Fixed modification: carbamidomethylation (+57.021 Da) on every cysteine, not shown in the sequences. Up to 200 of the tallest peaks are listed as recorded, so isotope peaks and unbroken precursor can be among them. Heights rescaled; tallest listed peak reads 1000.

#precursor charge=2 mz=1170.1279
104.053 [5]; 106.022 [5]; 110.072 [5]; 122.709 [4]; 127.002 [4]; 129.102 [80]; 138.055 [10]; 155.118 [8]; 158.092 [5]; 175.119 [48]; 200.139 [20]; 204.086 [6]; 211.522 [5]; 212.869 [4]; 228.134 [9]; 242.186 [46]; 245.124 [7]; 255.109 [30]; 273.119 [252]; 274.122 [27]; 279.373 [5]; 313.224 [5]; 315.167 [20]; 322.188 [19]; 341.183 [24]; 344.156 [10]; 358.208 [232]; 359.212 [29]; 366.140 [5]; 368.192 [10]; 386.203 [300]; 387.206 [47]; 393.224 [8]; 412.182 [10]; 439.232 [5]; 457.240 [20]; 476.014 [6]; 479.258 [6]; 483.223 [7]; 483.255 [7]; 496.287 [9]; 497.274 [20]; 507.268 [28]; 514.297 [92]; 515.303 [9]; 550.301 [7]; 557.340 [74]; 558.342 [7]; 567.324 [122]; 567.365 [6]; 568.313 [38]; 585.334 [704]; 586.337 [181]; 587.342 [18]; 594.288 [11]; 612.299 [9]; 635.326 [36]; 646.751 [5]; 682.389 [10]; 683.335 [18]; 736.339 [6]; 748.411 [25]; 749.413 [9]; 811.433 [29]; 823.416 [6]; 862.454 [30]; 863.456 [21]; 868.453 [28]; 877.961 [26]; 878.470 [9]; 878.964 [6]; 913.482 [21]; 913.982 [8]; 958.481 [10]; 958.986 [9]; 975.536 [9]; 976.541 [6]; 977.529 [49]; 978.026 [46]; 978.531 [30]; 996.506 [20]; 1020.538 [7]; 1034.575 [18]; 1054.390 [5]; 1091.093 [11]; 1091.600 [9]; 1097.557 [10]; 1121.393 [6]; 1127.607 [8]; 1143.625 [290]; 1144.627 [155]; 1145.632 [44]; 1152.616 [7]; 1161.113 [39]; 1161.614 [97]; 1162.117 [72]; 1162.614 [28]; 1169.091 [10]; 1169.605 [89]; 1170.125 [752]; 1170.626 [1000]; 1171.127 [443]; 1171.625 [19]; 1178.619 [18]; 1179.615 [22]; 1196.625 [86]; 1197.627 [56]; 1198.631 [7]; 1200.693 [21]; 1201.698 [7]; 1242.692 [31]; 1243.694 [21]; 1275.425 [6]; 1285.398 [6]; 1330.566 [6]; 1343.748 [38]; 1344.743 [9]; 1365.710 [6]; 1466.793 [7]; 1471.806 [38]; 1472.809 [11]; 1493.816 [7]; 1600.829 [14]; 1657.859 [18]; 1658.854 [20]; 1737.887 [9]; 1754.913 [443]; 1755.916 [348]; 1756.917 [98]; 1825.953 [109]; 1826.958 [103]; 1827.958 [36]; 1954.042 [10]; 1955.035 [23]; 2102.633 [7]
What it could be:
1. ASNIKAPGEQTVPALNLQNAFR [0.99]
PTMs: none | Theoretical neutral mass: 2338.2393 Da | Precursor error: +0.8 ppm | Protein: FACT complex subunit SPT16 (SUPT16H, Q9Y5B9) | Precursor neutral mass: 2338.241 Da
Fragment matches:
y1+ 175.119
y2+ 322.188
y3+ 393.224
y4+ 507.268
y5+ 635.326
y6+ 748.411
y7+ 862.454
y8+ 975.536
y10+ 1143.625
y11+ 1242.692
y12+ 1343.748
y13+ 1471.806
y14+ 1600.829
y15+ 1657.859
y16+ 1754.913
y16++ 877.961
y17+ 1825.953
y17++ 913.482
y18+ 1954.042
y18++ 977.529
y20++ 1091.093
b3+ 273.119
b4+ 386.203
b5+ 514.297
b6+ 585.334
b7+ 682.389
b9+ 868.453
b10+ 996.506
b11+ 1097.557
b12+ 1196.625
y1-NH3+ 158.092
y16-NH3+ 1737.887
b3-H2O+ 255.109
b4-H2O+ 368.192
b5-H2O+ 496.287
b5-NH3+ 497.274
b6-H2O+ 567.324
b6-NH3+ 568.313
b12-H2O+ 1178.619
a3+ 245.124
a4+ 358.208
a6+ 557.340
parent-H2O++ 1161.113
parent-NH3++ 1161.614
parent++ 1170.125
internal-KA 200.139
internal-NI 228.134
internal-IK 242.186
internal-IKA 313.224
internal-SNI 315.167
internal-PGEQ 412.182
internal-PGEQTV 612.299
b3+ 13C 274.122
a4+ 13C 359.212
b4+ 13C 387.206
b5+ 13C 515.303
a6+ 13C 558.342
b6+ 13C 586.337
b6+ 13C2 587.342
y6+ 13C 749.413
y7+ 13C 863.456
y16++ 13C 878.470
y16++ 13C2 878.964
y17++ 13C 913.982
y8+ 13C 976.541
y18++ 13C 978.026
y18++ 13C2 978.531
y20++ 13C 1091.600
y10+ 13C 1144.627
y10+ 13C2 1145.632
parent-NH3++ 13C 1162.117
parent-NH3++ 13C2 1162.614
parent++ 13C 1170.626
parent++ 13C2 1171.127
parent++ 13C3 1171.625
b12-H2O+ 13C 1179.615
b12+ 13C 1197.627
b12+ 13C2 1198.631
y11+ 13C 1243.694
y12+ 13C 1344.743
y13+ 13C 1472.809
y15+ 13C 1658.854
y16+ 13C 1755.916
y16+ 13C2 1756.917
y17+ 13C 1826.958
y17+ 13C2 1827.958

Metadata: The sample comes from Homo sapiens. Digested with trypsin. The peptide ions were fragmented by HCD.